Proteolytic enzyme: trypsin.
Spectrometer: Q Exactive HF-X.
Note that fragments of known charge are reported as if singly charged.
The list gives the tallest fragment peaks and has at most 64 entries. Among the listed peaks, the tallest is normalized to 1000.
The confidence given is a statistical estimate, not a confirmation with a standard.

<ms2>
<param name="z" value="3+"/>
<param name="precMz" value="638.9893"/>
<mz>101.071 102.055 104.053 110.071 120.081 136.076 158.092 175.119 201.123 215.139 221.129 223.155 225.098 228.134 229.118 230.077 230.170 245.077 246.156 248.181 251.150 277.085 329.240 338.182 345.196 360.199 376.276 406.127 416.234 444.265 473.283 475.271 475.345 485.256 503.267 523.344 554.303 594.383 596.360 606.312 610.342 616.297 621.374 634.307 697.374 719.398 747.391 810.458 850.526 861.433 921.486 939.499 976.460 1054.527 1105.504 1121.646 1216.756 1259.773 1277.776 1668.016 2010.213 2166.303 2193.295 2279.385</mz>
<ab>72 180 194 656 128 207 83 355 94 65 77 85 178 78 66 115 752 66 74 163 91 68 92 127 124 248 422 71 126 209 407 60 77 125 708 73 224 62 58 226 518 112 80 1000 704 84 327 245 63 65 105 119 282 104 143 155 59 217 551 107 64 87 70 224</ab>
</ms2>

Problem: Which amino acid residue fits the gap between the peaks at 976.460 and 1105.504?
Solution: Difference 129.044, in line with glutamate (E) (residue mass 129.043).

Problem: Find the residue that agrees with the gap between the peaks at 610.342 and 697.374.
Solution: The gap is 87.032, which matches serine (S), residue mass 87.032.

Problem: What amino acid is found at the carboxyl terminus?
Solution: Residue: arginine (R).

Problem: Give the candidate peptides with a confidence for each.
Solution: [TMT6plex]-DASMLNDELSHINAR
Confidence in the match: 99%

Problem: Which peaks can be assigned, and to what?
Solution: 634.31 [b4], 230.17 [intact tag], 503.27 [b3], 697.37 [y6], 110.07 [H immonium], 610.34 [y5], 473.28 [y4], 175.12 [y1], 747.39 [b5], 976.46 [b7], 360.20 [y3], 810.46 [y7], 606.31 [a4], 104.05 [M immonium], 102.06 [E immonium], 225.10 [int SH], 1105.50 [b8], 338.18 [int LSH], 416.23 [b2], 485.26 [b3-H2O], 345.20 [b1], 939.50 [y8], 230.08 [int ND], 616.30 [b4-H2O], 921.49 [y8-H2O], 1054.53 [y9], 201.12 [int LS], 251.15 [int HI], 223.16 [int HI-CO], 719.40 [a5], 158.09 [y1-NH3], 228.13 [int LN], 246.16 [y2], 245.08 [int DE], 861.43 [b6], 475.27 [a3]

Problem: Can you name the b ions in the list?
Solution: b1, b2, b3, b4, b5, b6, b7 and b8.

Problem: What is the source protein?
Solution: E3 ubiquitin-protein ligase TRAF7 (TRAF7, Q6Q0C0), residues 357 to 371.

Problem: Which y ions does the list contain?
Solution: y1, y2, y3, y4, y5, y6, y7, y8 and y9.

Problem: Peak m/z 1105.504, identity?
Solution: You are looking at b8 at m/z 1105.504, which corresponds to the first 8 residues (DASMLNDE), charge 1+.